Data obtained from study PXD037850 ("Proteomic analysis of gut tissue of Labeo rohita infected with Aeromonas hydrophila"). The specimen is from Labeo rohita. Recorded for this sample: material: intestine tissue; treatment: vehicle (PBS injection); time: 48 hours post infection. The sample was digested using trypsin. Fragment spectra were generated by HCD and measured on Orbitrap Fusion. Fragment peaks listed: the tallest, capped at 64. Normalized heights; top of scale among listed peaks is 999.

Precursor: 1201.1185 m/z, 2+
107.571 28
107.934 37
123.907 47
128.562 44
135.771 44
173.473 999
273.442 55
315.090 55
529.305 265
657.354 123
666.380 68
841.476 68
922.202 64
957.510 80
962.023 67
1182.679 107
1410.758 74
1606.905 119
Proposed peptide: DGSISTSM(ox)PVLDLIDAIQPGSIR (prob. 0.60); else something unlisted (prob. 0.40)
Neutral mass: 2400.222 Da
Matched peaks:
mz,ion
529.305,y5
841.476,y8
1182.679,y11
1606.905,y15